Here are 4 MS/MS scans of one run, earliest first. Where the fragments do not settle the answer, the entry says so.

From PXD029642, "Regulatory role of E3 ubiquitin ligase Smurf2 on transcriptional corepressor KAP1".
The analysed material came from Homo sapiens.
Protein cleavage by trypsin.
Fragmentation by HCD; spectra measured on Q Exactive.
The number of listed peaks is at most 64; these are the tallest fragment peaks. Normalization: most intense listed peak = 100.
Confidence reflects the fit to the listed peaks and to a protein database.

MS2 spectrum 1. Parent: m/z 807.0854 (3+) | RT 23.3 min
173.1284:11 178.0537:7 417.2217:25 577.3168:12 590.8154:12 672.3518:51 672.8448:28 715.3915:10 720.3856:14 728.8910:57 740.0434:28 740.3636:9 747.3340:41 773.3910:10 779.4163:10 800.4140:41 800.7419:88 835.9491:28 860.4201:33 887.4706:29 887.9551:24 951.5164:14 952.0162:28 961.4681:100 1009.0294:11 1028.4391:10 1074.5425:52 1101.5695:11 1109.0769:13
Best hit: no peptide assigned

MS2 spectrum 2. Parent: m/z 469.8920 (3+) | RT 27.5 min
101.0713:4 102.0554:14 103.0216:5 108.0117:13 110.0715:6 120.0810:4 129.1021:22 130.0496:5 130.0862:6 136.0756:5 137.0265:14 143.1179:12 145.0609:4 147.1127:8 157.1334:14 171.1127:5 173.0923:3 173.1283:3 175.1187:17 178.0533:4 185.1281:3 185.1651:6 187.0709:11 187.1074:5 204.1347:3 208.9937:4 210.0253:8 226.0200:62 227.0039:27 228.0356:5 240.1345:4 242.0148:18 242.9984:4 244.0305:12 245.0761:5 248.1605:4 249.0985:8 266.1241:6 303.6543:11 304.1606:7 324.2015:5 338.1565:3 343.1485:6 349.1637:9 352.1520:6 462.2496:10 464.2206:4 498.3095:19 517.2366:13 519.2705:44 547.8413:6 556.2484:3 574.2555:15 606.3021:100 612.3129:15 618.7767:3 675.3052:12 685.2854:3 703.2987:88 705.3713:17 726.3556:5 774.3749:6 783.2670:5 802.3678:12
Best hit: no reliable match

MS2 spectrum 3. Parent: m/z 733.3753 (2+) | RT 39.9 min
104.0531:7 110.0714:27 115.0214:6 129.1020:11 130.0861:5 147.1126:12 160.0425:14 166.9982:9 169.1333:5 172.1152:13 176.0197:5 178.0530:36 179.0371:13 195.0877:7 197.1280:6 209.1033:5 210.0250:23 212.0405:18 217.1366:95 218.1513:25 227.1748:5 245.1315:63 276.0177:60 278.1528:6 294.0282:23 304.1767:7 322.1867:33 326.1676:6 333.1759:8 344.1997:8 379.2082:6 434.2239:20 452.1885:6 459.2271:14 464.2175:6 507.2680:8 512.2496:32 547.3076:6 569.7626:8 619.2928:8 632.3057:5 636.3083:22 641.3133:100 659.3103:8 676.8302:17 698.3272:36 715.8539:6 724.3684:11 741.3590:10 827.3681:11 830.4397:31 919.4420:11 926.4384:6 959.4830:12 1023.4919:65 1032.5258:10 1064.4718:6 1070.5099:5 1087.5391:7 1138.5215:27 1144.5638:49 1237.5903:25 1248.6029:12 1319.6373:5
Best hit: none found

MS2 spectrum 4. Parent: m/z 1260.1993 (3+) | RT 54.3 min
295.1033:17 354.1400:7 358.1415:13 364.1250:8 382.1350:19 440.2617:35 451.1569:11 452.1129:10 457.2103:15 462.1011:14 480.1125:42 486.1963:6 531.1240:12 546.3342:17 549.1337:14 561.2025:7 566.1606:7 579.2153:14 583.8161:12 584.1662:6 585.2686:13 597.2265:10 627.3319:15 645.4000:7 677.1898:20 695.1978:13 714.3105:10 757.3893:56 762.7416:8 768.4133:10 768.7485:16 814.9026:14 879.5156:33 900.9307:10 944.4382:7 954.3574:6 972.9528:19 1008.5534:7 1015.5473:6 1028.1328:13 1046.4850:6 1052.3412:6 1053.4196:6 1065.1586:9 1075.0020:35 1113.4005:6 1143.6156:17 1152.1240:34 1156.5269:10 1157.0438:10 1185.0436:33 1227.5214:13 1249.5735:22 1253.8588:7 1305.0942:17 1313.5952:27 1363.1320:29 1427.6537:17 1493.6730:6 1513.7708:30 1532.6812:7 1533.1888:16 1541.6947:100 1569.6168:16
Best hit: unknown